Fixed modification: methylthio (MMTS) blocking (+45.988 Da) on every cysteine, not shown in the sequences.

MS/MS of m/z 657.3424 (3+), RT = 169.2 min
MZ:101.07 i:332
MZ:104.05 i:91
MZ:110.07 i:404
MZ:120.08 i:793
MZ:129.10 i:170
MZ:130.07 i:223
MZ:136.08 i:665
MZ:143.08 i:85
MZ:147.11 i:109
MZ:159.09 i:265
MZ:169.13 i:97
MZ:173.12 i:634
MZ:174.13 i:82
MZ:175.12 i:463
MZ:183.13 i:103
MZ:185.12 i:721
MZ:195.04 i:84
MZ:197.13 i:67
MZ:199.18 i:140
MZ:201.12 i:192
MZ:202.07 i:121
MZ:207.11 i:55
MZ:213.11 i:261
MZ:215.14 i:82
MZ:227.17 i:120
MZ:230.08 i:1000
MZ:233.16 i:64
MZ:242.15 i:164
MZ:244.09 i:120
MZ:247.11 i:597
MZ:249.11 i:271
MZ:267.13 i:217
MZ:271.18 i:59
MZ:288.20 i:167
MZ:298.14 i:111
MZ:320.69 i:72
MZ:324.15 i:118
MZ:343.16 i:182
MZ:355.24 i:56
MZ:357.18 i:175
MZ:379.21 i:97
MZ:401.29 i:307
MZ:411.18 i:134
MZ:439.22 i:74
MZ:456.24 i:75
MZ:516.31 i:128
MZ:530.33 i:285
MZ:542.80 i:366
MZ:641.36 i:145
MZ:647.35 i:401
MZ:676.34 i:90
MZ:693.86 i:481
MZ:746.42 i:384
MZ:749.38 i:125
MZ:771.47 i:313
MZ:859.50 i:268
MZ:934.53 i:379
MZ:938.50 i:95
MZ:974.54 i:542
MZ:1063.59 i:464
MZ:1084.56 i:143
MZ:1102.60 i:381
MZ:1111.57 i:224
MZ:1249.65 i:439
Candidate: DNILQHWEYLQELLR
Confidence: high
Other contenders: none
PTMs: none
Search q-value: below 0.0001
Source protein: Spectrin beta chain (SPTB, A0A8V0ZJ21)
Precursor neutral mass: 1969.005 Da
Residues whose order the peaks leave open: D1-N2, L10-Q11
Matched peaks: 230.08 is b(2)+, 136.08 is imm. Y, 693.86 is y(10)++, 1063.59 is y(8)+, 175.12 is y(1)+, 1249.65 is y(9)+, 110.07 is imm. H, 934.53 is y(7)+, 101.07 is imm. Q, 771.47 is y(6)+, 401.29 is y(3)+, 530.33 is y(4)+, 159.09 is imm. W, 343.16 is b(3)+, 288.20 is y(2)+, 641.36 is y(5)-NH3+, 749.38 is y(11)-NH3++, 379.21 is internal LQH, 456.24 is b(4)+, 439.22 is b(4)-NH3+, 320.69 is y(5)-H2O++, 271.18 is y(2)-NH3+, 355.24 is internal ILQ

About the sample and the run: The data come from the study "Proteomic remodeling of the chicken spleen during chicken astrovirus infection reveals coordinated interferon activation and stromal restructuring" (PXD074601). The biological source of the sample is Gallus gallus. Recorded for this sample: strain: specific-pathogen-free White Leghorn; material: spleen; time: 4 days post-infection. The proteins were cleaved with trypsin. Mass spectrometer used: Q Exactive.